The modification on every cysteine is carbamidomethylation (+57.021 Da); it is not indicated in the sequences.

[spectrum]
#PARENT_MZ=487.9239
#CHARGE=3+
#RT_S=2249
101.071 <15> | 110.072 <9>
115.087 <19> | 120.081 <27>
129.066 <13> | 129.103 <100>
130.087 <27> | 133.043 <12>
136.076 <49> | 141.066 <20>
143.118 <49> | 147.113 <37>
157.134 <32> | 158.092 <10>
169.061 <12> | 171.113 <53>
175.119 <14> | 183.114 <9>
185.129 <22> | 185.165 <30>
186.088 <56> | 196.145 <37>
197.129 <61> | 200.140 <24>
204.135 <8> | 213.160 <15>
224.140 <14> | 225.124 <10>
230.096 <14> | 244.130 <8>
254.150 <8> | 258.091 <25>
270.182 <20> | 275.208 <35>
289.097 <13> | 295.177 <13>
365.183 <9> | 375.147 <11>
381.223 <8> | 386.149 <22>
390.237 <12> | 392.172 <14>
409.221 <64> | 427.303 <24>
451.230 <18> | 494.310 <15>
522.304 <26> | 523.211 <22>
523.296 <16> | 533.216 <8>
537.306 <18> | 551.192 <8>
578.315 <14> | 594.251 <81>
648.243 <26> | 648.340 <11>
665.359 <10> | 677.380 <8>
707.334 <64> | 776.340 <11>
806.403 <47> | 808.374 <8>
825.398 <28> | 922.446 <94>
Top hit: QLANLPCQFDKK (0.99)
Mods: only the fixed ones
Monoisotopic mass: 1460.7446 Da
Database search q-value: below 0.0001
From protein: Formimidoylglutamase (hutG, A0AAE6M9M9)
Residues: 81-92
Observed mass: 1460.750 Da
Order taken from the database: Q1-L5
Peaks accounted for:
- a1, 101.071
- imm F, 120.081
- y1-18, 129.103
- y1-17, 130.087
- imm C(cam), 133.043
- y1, 147.113
- b2-18, 224.140
- b2-17, 225.124
- y2, 275.208
- b3-18, 295.177
- internal-PCQ, 386.149
- y3, 390.237
- b4-18, 409.221
- b5-18, 522.304
- b5-17, 523.296
- internal-PCQF, 533.216
- y4, 537.306
- internal-CQFD, 551.192
- internal-PCQFD, 648.243
- y5-17, 648.340
- y5, 665.359
- internal-PCQFDK, 776.340
- y6-17, 808.374
- y6, 825.398
- y7, 922.446
Another precursor seems to contribute: AVVLAMGCR, charge 2, m/z 488.76; its peaks: b2 171.113, y1 175.119, b3 270.182, y3 392.172, y4 523.211, y5 594.251, y6 707.334, y7 806.403

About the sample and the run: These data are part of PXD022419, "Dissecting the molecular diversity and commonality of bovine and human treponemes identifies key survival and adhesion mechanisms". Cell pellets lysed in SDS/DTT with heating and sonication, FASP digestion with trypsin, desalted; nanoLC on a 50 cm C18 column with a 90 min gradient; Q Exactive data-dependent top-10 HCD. Experimental condition: material: cell pellet. Digestion protease: trypsin. The measurements were made on Q Exactive.